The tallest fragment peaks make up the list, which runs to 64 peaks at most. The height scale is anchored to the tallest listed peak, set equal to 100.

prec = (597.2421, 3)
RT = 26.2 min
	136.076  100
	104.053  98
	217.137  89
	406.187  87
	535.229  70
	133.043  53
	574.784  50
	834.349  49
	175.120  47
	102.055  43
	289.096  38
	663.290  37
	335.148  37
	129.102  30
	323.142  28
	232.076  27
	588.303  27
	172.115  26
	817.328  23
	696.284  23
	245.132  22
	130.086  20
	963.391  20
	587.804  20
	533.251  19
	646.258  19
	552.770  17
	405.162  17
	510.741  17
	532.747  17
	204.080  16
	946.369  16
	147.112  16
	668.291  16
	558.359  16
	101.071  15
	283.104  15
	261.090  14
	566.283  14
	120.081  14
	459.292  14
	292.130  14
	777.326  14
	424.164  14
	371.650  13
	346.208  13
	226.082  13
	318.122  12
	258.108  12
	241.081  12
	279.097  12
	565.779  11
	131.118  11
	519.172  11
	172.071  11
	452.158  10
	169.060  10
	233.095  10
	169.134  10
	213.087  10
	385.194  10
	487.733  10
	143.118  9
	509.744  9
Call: MLC[+57.0215]AGYMEGNQEAC[+57.0215]R (confident, 99%)
Chemical formula: C70H112N22O25S4
Theoretical neutral mass: 1788.7052 Da
Explained intensity: 68%
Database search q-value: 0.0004
Protein match: Coagulation factor VIIi (f7i, A0ABM3D8P3)
Species: Salmo salar
Specificity: one end was not made by the enzyme
Assignments:
	136.076  100 = imm. Y
	104.053  98 = imm. M
	217.137  89 = a2
	406.187  87 = y3
	535.229  70 = y4
	133.043  53 = imm. C(cam)
	574.784  50 = n/a
	834.349  49 = y7
	175.120  47 = y1
	102.055  43 = imm. E
	289.096  38 = C[+57.0215]AG internal
	663.290  37 = y5
	335.148  37 = y2
	129.102  30 = n/a
	323.142  28 = y5-H2O²⁺
	232.076  27 = C[+57.0215]A internal
	588.303  27 = n/a
	172.115  26 = n/a
	817.328  23 = y7-NH3
	696.284  23 = b6
	245.132  22 = b2
	130.086  20 = n/a
	963.391  20 = y8
	587.804  20 = n/a
	533.251  19 = n/a
	646.258  19 = y5-NH3
	552.770  17 = n/a
	405.162  17 = b3
	510.741  17 = n/a
	532.747  17 = n/a
	204.080  16 = C[+57.0215]A-CO internal
	946.369  16 = y8-NH3
	147.112  16 = n/a
	668.291  16 = a6
	558.359  16 = n/a
	101.071  15 = imm. Q
	283.104  15 = n/a
	261.090  14 = ME internal
	566.283  14 = n/a
	120.081  14 = n/a
	459.292  14 = n/a
	292.130  14 = AGY internal
	777.326  14 = y6
	424.164  14 = n/a
	371.650  13 = n/a
	346.208  13 = n/a
	226.082  13 = n/a
	318.122  12 = y2-NH3
	258.108  12 = QE internal
	241.081  12 = n/a
	279.097  12 = n/a
	565.779  11 = n/a
	131.118  11 = n/a
	519.172  11 = n/a
	172.071  11 = GN internal
	452.158  10 = C[+57.0215]AGY internal
	169.060  10 = n/a
	233.095  10 = ME-CO internal
	169.134  10 = n/a
	213.087  10 = n/a
	385.194  10 = n/a
	487.733  10 = n/a
	143.118  9 = n/a
	509.744  9 = n/a

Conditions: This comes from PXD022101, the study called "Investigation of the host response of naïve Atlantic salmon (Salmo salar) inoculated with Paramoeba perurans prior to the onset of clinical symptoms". The sample is from Salmo salar. Sample conditions: material: blood serum. Enzyme used for proteolysis: trypsin. The fragmentation method was HCD, and the measurements were made on Q Exactive.